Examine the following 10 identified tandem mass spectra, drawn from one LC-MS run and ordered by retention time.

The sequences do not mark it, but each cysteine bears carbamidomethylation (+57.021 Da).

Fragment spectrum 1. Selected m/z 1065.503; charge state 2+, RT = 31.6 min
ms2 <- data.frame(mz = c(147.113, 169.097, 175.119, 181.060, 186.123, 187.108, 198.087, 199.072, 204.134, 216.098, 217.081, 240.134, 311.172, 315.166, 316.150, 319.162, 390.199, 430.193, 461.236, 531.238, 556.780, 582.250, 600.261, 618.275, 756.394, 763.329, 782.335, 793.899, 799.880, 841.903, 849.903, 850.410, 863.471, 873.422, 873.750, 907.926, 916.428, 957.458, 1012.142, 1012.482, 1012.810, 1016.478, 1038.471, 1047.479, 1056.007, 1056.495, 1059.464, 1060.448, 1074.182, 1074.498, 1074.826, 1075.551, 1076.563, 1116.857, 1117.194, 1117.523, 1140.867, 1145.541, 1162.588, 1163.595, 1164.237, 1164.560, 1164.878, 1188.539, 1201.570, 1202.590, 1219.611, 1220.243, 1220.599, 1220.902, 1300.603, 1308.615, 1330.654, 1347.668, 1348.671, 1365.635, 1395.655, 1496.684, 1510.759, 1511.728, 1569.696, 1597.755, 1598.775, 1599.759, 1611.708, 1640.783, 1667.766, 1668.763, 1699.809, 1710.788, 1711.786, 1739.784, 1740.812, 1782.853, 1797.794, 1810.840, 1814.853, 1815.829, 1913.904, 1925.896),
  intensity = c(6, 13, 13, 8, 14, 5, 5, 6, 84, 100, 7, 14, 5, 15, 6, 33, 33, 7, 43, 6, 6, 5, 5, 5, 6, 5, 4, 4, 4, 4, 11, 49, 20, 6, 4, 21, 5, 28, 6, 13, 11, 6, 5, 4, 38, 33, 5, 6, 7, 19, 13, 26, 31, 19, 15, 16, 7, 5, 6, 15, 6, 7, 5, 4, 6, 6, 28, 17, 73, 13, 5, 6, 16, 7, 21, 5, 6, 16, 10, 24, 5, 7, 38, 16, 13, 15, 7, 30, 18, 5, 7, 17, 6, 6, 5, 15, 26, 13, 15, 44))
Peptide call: SQVDTSYQ(+0.98)GSPDRFVAADGK selected as M+1
Assignment confidence: 0.90
Other contenders: n/a
Observed mass: 2128.991 Da (M+1 peak)
Assigned peaks: 147.113 -> y1; 204.134 -> y2; 319.162 -> y3; 390.199 -> y4; 461.236 -> y5; 863.471 -> y8; 1075.551 -> y10; 1162.588 -> y11; 1219.611 -> y12; 1348.671 -> y13; 1511.728 -> y14; 1598.775 -> y15; 799.880 -> y15^2; 1699.809 -> y16; 850.410 -> y16^2; 1814.853 -> y17; 907.926 -> y17^2; 1913.904 -> y18; 957.458 -> y18^2; 216.098 -> b2; 315.166 -> b3; 430.193 -> b4; 531.238 -> b5; 618.275 -> b6; 1569.696 -> b14; 1668.763 -> b15; 1739.784 -> b16; 1810.840 -> b17; 186.123 -> y2-H2O; 187.108 -> y2-NH3; 1145.541 -> y11-NH3; 1202.590 -> y12-NH3; 1330.654 -> y13-H2O; 841.903 -> y16-NH3^2; 1797.794 -> y17-NH3; 1012.482 -> y19-H2O^2; 198.087 -> b2-H2O; 199.072 -> b2-NH3; 600.261 -> b6-H2O; 763.329 -> b7-H2O; 1056.007 -> prec-H2O^2; 1056.495 -> prec-NH3^2; 217.081 -> internal-DT; 316.150 -> internal-VDT; 1076.563 -> y10 13C; 1163.595 -> y11 13C

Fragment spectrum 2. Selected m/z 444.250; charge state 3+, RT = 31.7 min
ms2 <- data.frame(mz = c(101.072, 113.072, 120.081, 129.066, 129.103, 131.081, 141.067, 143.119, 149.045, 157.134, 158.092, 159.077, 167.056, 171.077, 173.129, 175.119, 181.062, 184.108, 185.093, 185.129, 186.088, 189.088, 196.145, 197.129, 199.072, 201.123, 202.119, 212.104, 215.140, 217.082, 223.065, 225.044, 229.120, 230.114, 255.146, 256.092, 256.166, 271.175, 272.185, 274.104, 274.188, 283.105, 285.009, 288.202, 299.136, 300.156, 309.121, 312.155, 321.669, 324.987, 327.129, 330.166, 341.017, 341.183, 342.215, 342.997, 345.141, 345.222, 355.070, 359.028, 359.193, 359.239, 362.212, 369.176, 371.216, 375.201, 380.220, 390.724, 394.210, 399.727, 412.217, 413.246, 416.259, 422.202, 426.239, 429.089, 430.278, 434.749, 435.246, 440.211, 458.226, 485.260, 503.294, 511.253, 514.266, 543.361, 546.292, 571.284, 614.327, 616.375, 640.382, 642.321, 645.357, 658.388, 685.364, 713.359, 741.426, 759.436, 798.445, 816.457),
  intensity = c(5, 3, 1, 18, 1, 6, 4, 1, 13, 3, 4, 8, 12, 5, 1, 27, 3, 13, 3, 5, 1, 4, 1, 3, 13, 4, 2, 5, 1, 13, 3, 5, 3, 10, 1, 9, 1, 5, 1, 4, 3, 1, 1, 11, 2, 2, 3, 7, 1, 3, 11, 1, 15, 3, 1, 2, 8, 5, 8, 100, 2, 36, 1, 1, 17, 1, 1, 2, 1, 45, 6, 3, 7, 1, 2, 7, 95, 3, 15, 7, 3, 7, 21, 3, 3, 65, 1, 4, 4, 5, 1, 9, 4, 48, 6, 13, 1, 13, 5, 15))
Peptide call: RELDGAALSAAVR selected as M+2
Assignment confidence: 0.99
Other contenders: n/a
Observed mass: 1329.728 Da (M+2 peak)
Assigned peaks: 175.119 -> y1; 274.188 -> y2; 345.222 -> y3; 416.259 -> y4; 503.294 -> y5; 616.375 -> y6; 514.266 -> b4; 571.284 -> b5; 642.321 -> b6; 321.669 -> b6^2; 713.359 -> b7; 158.092 -> y1-NH3; 741.426 -> y8-NH3; 371.216 -> y8-NH3^2; 798.445 -> y9-NH3; 399.727 -> y9-NH3^2; 614.327 -> a6; 685.364 -> a7

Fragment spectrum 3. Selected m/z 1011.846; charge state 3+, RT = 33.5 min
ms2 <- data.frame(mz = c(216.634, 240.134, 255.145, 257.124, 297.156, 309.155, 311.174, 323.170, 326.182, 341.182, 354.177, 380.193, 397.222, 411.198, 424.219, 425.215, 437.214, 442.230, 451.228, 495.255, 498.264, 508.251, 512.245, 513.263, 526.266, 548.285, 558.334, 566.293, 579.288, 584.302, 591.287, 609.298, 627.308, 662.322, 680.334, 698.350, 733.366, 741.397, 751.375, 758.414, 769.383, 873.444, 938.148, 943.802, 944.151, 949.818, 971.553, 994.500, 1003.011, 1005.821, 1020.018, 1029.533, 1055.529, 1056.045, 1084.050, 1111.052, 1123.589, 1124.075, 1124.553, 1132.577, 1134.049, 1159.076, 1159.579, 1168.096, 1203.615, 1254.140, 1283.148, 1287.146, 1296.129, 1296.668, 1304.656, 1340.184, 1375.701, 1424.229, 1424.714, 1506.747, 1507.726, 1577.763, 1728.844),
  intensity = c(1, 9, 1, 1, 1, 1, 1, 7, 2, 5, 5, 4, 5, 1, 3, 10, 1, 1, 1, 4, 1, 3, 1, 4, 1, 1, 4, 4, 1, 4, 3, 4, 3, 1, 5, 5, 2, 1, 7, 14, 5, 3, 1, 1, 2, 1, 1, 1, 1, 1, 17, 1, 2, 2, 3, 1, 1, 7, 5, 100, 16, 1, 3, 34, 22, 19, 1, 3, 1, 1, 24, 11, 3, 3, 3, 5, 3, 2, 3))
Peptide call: GGAPAATTAAPGAPGRPGTATGSQGVDAELAQAR selected as M+1
Assignment confidence: 0.99
Other contenders: n/a
Observed mass: 3032.516 Da (M+1 peak)
Assigned peaks: 558.334 -> y5; 758.414 -> y7; 873.444 -> y8; 1029.533 -> y10; 579.288 -> y11^2; 1728.844 -> y18; 1020.018 -> y21^2; 1055.529 -> y22^2; 1084.050 -> y23^2; 1132.577 -> y24^2; 1168.096 -> y25^2; 1203.615 -> y26^2; 1254.140 -> y27^2; 1340.184 -> y29^2; 1375.701 -> y30^2; 1424.229 -> y31^2; 949.818 -> y31^3; 354.177 -> b5; 425.215 -> b6; 526.266 -> b7; 627.308 -> b8; 698.350 -> b9; 769.383 -> b10; 994.500 -> b13; 1304.656 -> b16; 741.397 -> y7-NH3; 1123.589 -> y24-H2O^2; 1124.075 -> y24-NH3^2; 1159.076 -> y25-H2O^2; 1159.579 -> y25-NH3^2; 1296.129 -> y28-NH3^2; 508.251 -> b7-H2O; 609.298 -> b8-H2O; 680.334 -> b9-H2O; 751.375 -> b10-H2O; 326.182 -> a5; 397.222 -> a6; 498.264 -> a7; 1005.821 -> prec-NH3^3; 240.134 -> internal-APA; 297.156 -> internal-GAPA; 311.174 -> internal-APAA; 323.170 -> internal-PGAP; 341.182 -> internal-PAAT; 380.193 -> internal-PGAPG; 442.230 -> internal-ELAQ

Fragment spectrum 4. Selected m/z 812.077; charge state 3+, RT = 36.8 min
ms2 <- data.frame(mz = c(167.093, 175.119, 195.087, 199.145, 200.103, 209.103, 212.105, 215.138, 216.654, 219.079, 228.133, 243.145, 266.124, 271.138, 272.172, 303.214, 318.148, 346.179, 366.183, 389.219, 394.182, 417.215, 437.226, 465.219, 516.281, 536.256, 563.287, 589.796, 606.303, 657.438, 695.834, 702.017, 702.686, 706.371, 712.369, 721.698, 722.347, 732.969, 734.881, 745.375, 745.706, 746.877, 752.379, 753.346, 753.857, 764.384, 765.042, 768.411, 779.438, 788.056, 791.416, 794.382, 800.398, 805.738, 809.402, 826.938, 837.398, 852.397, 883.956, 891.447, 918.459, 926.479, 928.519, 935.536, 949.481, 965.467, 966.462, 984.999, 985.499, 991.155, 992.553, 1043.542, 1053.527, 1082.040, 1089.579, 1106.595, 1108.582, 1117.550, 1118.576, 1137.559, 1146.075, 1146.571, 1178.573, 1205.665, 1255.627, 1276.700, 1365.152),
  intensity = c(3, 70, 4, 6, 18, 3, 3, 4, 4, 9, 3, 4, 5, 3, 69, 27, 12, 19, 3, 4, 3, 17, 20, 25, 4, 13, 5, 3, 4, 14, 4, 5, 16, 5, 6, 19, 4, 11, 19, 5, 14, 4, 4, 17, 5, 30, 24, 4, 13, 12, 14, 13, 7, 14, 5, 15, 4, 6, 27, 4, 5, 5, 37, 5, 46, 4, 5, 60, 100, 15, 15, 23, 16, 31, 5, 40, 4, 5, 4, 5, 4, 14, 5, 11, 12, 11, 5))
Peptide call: AAGAGHAMNAIGRPDDGGVQIALDR selected as M+1
Assignment confidence: 0.99
Other contenders: n/a
Observed mass: 2433.209 Da (M+1 peak)
Assigned peaks: 175.119 -> y1; 928.519 -> y9; 1043.542 -> y10; 1255.627 -> y12; 706.371 -> y13^2; 734.881 -> y14^2; 791.416 -> y15^2; 826.938 -> y16^2; 883.956 -> y17^2; 949.481 -> y18^2; 984.999 -> y19^2; 1053.527 -> y20^2; 1082.040 -> y21^2; 1117.550 -> y22^2; 745.375 -> y22^3; 1146.075 -> y23^2; 764.384 -> y23^3; 788.056 -> y24^3; 200.103 -> b3; 271.138 -> b4; 465.219 -> b6; 536.256 -> b7; 965.467 -> b11; 1178.573 -> b13; 589.796 -> b13^2; 695.834 -> b15^2; 753.346 -> b16^2; 1137.559 -> y23-NH3^2; 243.145 -> a4; 437.226 -> a6; 805.738 -> prec-H2O^3; 167.093 -> internal-GH-CO; 195.087 -> internal-GH; 209.103 -> internal-HA; 228.133 -> internal-VQ; 266.124 -> internal-AGH; 745.706 -> y22^3 13C; 985.499 -> y19^2 13C; 1146.571 -> y23^2 13C

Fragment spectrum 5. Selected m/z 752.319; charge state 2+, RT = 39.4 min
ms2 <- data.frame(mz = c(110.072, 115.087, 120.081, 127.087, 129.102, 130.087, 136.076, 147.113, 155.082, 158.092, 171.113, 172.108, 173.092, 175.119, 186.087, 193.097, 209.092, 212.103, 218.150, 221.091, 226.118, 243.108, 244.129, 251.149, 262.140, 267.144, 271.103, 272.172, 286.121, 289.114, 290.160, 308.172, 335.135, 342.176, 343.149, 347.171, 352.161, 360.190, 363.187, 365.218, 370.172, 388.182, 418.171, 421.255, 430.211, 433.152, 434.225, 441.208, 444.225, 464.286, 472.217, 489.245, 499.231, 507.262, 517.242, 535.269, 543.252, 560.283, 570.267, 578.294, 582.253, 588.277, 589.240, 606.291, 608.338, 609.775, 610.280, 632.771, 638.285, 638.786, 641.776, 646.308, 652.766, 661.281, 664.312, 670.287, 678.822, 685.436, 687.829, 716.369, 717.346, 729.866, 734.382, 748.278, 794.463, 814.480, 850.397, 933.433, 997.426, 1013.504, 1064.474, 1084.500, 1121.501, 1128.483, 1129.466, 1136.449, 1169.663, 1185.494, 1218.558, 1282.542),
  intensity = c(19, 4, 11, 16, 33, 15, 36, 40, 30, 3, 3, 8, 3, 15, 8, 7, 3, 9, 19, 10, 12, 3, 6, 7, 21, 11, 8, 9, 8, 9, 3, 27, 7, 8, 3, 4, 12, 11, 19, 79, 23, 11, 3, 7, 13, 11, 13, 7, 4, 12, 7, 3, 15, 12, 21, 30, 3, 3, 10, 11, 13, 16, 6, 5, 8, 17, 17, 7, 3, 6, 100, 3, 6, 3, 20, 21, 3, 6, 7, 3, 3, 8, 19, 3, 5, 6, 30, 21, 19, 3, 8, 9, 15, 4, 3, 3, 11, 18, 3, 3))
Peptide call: YGPGMM(+15.99)WETATDK selected as M+1
Assignment confidence: 0.98
Other contenders: n/a
Observed mass: 1502.623 Da (M+1 peak)
Assigned peaks: 147.113 -> y1; 262.140 -> y2; 363.187 -> y3; 434.225 -> y4; 535.269 -> y5; 664.312 -> y6; 850.397 -> y7; 997.426 -> y8; 1128.483 -> y9; 1185.494 -> y10; 1282.542 -> y11; 641.776 -> y11^2; 670.287 -> y12^2; 221.091 -> b2; 129.102 -> y1-H2O; 130.087 -> y1-NH3; 244.129 -> y2-H2O; 646.308 -> y6-H2O; 933.433 -> y8-CH4SO; 1064.474 -> y9-CH4SO; 609.775 -> y11-CH4SO^2; 632.771 -> y11-H2O^2; 638.285 -> y12-CH4SO^2; 661.281 -> y12-H2O^2; 589.240 -> b6-CH4SO; 193.097 -> a2; 212.103 -> internal-GPG; 286.121 -> internal-PGM; 748.278 -> internal-PGMM(+15.99)WE; 136.076 -> immonium Y; 610.280 -> y11-CH4SO^2 13C; 638.786 -> y12-CH4SO^2 13C

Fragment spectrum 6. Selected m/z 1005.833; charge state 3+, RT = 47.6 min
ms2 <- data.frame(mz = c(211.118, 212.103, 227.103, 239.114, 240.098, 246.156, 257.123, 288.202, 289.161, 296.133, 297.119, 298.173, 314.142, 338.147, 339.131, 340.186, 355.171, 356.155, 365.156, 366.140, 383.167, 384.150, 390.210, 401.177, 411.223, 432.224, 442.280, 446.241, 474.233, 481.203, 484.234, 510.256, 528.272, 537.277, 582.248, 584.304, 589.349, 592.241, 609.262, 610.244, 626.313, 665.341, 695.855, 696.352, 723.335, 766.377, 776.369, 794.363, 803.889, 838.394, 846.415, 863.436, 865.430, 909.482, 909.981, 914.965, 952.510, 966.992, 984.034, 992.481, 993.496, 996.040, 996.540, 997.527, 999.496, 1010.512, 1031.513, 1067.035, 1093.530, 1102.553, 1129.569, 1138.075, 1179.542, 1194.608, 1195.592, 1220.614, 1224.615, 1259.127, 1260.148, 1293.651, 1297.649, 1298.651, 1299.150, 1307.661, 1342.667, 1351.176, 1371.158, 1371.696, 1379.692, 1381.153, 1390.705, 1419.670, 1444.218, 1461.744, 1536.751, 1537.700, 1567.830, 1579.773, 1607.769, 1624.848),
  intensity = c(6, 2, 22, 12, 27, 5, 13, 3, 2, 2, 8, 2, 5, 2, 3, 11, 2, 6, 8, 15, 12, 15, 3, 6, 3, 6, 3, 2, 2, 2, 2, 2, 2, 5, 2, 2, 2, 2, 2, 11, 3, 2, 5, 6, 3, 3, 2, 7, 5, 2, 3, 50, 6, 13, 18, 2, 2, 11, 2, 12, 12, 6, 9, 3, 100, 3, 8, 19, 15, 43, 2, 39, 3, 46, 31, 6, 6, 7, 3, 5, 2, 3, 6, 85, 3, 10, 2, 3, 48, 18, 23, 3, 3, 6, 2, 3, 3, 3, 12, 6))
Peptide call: QQGSPELAAAEDRLSAPVTTEPTQFTGGR selected as M+1
Assignment confidence: 0.99
Other contenders: n/a
Observed mass: 3014.477 Da (M+1 peak)
Assigned peaks: 289.161 -> y3; 390.210 -> y4; 537.277 -> y5; 665.341 -> y6; 766.377 -> y7; 863.436 -> y8; 432.224 -> y8^2; 992.481 -> y9; 1093.530 -> y10; 1293.651 -> y12; 1390.705 -> y13; 695.855 -> y13^2; 1461.744 -> y14; 909.482 -> y17^2; 966.992 -> y18^2; 1031.513 -> y19^2; 1067.035 -> y20^2; 1102.553 -> y21^2; 1138.075 -> y22^2; 1194.608 -> y23^2; 1259.127 -> y24^2; 1307.661 -> y25^2; 1351.176 -> y26^2; 1379.692 -> y27^2; 257.123 -> b2; 314.142 -> b3; 401.177 -> b4; 846.415 -> y8-NH3; 1129.569 -> y22-NH3^2; 1298.651 -> y25-H2O^2; 1299.150 -> y25-NH3^2; 1342.667 -> y26-NH3^2; 1371.158 -> y27-NH3^2; 239.114 -> b2-H2O; 240.098 -> b2-NH3; 296.133 -> b3-H2O; 297.119 -> b3-NH3; 383.167 -> b4-H2O; 384.150 -> b4-NH3; 481.203 -> b5-NH3; 609.262 -> b6-H2O; 610.244 -> b6-NH3; 723.335 -> b7-NH3; 794.363 -> b8-NH3; 1179.542 -> b12-H2O; 1536.751 -> b15-NH3; 1607.769 -> b16-NH3; 803.889 -> b16-H2O^2; 999.496 -> prec-H2O^3; 227.103 -> internal-PE; 340.186 -> internal-PEL; 411.223 -> internal-PELA; 474.233 -> internal-PTQF; 696.352 -> y13^2 13C; 909.981 -> y17^2 13C

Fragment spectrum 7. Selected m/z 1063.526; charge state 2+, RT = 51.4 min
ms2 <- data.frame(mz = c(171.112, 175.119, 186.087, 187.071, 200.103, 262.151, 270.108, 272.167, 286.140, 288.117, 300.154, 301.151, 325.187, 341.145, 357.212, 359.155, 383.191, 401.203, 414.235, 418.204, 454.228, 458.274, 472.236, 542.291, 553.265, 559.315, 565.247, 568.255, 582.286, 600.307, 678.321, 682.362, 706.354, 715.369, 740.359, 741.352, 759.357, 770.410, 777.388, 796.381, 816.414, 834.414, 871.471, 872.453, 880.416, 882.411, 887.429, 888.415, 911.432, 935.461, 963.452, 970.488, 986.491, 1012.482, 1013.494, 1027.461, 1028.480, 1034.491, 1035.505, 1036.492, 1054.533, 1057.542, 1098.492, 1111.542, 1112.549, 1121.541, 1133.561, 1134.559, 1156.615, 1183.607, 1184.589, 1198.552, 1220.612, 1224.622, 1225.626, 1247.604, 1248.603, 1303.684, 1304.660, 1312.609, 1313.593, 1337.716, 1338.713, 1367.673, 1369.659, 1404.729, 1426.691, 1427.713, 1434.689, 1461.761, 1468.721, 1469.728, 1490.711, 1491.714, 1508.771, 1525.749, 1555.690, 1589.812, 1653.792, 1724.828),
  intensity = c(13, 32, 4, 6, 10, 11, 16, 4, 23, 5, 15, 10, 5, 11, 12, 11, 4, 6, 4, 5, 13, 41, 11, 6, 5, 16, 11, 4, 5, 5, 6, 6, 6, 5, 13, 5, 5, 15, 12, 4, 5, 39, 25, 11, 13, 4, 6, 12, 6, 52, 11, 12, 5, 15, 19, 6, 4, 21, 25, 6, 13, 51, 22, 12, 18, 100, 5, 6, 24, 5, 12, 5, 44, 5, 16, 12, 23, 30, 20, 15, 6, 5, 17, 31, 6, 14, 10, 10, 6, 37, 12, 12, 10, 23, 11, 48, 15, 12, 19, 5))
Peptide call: LGETAQGTFVWTGAM(+15.99)TPVSR selected as M+1
Assignment confidence: 0.99
Other contenders: n/a
Observed mass: 2125.037 Da (M+1 peak)
Assigned peaks: 175.119 -> y1; 262.151 -> y2; 458.274 -> y4; 559.315 -> y5; 706.354 -> y6; 777.388 -> y7; 834.414 -> y8; 935.461 -> y9; 1121.541 -> y10; 1220.612 -> y11; 1367.673 -> y12; 1468.721 -> y13; 1525.749 -> y14; 1653.792 -> y15; 1724.828 -> y16; 171.112 -> b2; 300.154 -> b3; 401.203 -> b4; 472.236 -> b5; 600.307 -> b6; 542.291 -> y5-NH3; 770.410 -> y8-CH4SO; 816.414 -> y8-H2O; 1057.542 -> y10-CH4SO; 1156.615 -> y11-CH4SO; 1303.684 -> y12-CH4SO; 1404.729 -> y13-CH4SO; 1589.812 -> y15-CH4SO; 383.191 -> b4-H2O; 454.228 -> b5-H2O; 582.286 -> b6-H2O; 740.359 -> b8-H2O; 741.352 -> b8-NH3; 887.429 -> b9-H2O; 888.415 -> b9-NH3; 986.491 -> b10-H2O; 186.087 -> internal-QG; 187.071 -> internal-GE; 200.103 -> internal-AQ; 270.108 -> internal-GET-H2O; 288.117 -> internal-GET; 301.151 -> internal-TAQ; 359.155 -> internal-GETA; 1469.728 -> y13 13C

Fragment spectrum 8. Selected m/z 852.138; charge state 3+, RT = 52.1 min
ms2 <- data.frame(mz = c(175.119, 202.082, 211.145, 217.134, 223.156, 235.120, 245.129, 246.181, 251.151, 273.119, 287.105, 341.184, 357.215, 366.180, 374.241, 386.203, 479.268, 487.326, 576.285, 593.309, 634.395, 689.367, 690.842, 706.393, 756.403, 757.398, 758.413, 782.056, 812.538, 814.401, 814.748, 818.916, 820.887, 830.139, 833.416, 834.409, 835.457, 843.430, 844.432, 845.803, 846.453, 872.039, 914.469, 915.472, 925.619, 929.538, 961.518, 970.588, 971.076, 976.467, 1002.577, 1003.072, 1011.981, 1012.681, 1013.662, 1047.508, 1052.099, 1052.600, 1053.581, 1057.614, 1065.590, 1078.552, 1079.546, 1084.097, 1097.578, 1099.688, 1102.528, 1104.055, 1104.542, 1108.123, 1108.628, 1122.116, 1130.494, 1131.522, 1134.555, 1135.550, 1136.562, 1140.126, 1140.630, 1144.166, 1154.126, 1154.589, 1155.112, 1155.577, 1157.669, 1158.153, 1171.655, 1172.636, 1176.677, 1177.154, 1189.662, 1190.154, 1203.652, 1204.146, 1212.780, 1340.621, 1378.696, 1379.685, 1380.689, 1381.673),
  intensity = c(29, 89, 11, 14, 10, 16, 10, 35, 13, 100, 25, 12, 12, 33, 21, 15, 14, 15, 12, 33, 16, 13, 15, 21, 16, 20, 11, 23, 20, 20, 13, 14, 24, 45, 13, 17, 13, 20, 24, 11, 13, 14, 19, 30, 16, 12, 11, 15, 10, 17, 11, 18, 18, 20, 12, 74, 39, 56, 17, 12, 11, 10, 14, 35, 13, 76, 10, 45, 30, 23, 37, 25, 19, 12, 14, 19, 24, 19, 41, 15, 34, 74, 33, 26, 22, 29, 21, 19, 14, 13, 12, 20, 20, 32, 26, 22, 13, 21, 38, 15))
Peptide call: SNALYM(+15.99)DRYPLISSLSRPIIVK selected as M+2
Assignment confidence: 0.99
Other contenders: n/a
Observed mass: 2553.392 Da (M+2 peak)
Assigned peaks: 246.181 -> y2; 812.538 -> y7; 925.619 -> y8; 1099.688 -> y10; 1212.780 -> y11; 1002.577 -> y17^2; 1084.097 -> y18^2; 1140.630 -> y19^2; 202.082 -> b2; 273.119 -> b3; 386.203 -> b4; 1130.494 -> b9; 1340.621 -> b11; 814.401 -> b14^2; 914.469 -> b16^2; 1097.578 -> b19^2; 1154.126 -> b20^2; 1203.652 -> b21^2; 1052.099 -> y18-CH4SO^2; 245.129 -> a3; 830.139 -> prec-CH4SO^3; 845.803 -> prec-NH3^3; 1003.072 -> y17^2 13C; 1052.600 -> y18-CH4SO^2 13C; 1204.146 -> b21^2 13C

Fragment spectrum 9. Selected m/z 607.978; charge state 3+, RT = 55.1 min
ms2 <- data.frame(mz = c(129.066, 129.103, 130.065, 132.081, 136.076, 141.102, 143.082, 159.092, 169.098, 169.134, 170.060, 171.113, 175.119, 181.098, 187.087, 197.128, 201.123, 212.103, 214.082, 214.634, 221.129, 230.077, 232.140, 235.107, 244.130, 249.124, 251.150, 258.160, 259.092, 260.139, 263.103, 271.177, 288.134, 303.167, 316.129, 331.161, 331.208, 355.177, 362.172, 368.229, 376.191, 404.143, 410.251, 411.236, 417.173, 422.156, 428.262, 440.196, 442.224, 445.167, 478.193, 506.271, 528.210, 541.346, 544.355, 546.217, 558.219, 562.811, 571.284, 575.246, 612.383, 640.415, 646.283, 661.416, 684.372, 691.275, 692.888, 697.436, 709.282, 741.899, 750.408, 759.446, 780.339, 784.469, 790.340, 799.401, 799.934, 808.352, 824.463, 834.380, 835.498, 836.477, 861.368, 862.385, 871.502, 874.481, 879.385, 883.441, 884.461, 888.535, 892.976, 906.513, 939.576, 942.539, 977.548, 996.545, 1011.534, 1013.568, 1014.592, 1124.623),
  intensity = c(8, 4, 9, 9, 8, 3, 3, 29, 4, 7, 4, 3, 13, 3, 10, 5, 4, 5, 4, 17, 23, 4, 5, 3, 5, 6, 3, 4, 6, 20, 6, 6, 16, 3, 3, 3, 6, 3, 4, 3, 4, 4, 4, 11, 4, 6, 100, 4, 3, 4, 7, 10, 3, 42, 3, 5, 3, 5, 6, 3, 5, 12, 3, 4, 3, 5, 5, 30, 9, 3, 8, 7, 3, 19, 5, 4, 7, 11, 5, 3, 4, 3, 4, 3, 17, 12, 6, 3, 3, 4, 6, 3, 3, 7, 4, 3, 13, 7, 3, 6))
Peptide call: TWEEYVAASSGVIPVGR selected as M+1
Assignment confidence: 0.99
Other contenders: n/a
Observed mass: 1820.912 Da (M+1 peak)
Assigned peaks: 175.119 -> y1; 232.140 -> y2; 331.208 -> y3; 428.262 -> y4; 214.634 -> y4^2; 541.346 -> y5; 271.177 -> y5^2; 640.415 -> y6; 697.436 -> y7; 784.469 -> y8; 871.502 -> y9; 942.539 -> y10; 1013.568 -> y11; 288.134 -> b2; 417.173 -> b3; 546.217 -> b4; 709.282 -> b5; 808.352 -> b6; 879.385 -> b7; 410.251 -> y4-H2O; 411.236 -> y4-NH3; 996.545 -> y11-NH3; 528.210 -> b4-H2O; 691.275 -> b5-H2O; 790.340 -> b6-H2O; 260.139 -> a2; 143.082 -> internal-AA; 169.134 -> internal-PV-CO; 171.113 -> internal-VA; 197.128 -> internal-PV; 244.130 -> internal-SGV; 259.092 -> internal-EE; 316.129 -> internal-WE; 331.161 -> internal-SSGV; 404.143 -> internal-EEY-H2O; 422.156 -> internal-EEY; 136.076 -> immonium Y; 159.092 -> immonium W

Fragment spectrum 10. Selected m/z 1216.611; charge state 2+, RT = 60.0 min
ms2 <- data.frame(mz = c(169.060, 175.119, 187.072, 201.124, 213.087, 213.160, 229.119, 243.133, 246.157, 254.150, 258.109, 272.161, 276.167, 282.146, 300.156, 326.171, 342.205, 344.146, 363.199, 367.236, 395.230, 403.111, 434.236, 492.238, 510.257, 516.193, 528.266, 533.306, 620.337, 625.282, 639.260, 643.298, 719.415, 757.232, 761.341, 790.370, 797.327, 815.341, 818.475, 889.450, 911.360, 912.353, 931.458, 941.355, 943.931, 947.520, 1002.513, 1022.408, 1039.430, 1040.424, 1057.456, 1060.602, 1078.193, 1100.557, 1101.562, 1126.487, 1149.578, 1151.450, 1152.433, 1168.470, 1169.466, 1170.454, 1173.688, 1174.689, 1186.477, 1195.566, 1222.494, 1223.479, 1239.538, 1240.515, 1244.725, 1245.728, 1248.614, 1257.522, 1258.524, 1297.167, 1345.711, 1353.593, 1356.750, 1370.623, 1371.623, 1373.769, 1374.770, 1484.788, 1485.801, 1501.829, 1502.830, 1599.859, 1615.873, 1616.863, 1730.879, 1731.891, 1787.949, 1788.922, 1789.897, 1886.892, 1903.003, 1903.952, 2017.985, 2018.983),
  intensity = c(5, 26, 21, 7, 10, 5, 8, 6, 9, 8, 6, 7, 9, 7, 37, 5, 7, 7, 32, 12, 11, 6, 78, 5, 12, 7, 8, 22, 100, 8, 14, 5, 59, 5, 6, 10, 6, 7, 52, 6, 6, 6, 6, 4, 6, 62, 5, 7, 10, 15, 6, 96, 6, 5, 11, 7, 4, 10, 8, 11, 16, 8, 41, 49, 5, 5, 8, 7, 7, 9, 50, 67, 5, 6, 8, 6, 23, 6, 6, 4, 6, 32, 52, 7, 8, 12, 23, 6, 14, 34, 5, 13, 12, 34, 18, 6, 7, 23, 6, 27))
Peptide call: EGLLDDGDNQEAILEVVSVASTR selected as M+2
Assignment confidence: 0.95
Other contenders: n/a
Observed mass: 2431.207 Da (M+2 peak)
Assigned peaks: 175.119 -> y1; 276.167 -> y2; 363.199 -> y3; 434.236 -> y4; 533.306 -> y5; 620.337 -> y6; 719.415 -> y7; 818.475 -> y8; 947.520 -> y9; 1060.602 -> y10; 1173.688 -> y11; 1244.725 -> y12; 1373.769 -> y13; 1501.829 -> y14; 1615.873 -> y15; 1730.879 -> y16; 2017.985 -> y19; 187.072 -> b2; 300.156 -> b3; 528.266 -> b5; 643.298 -> b6; 815.341 -> b8; 1057.456 -> b10; 1186.477 -> b11; 1257.522 -> b12; 1370.623 -> b13; 1356.750 -> y13-NH3; 1484.788 -> y14-NH3; 169.060 -> b2-H2O; 282.146 -> b3-H2O; 395.230 -> b4-H2O; 510.257 -> b5-H2O; 625.282 -> b6-H2O; 797.327 -> b8-H2O; 912.353 -> b9-NH3; 1039.430 -> b10-H2O; 1040.424 -> b10-NH3; 1168.470 -> b11-H2O; 1169.466 -> b11-NH3; 1353.593 -> b13-NH3; 272.161 -> a3; 201.124 -> internal-LD-CO; 229.119 -> internal-LD; 243.133 -> internal-LE; 258.109 -> internal-QE; 342.205 -> internal-LLD; 344.146 -> internal-LDD; 403.111 -> internal-DDGD; 1174.689 -> y11 13C; 1245.728 -> y12 13C; 1258.524 -> b12 13C; 1371.623 -> b13 13C; 1374.770 -> y13 13C; 1485.801 -> y14-NH3 13C; 1502.830 -> y14 13C; 1616.863 -> y15 13C; 1731.891 -> y16 13C; 2018.983 -> y19 13C

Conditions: The material is from Frankia alni ACN14a. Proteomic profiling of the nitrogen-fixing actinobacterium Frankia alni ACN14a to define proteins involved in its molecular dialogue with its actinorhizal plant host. The sample: strain: ACN14a. Protein cleavage by trypsin. Recorded on Q Exactive.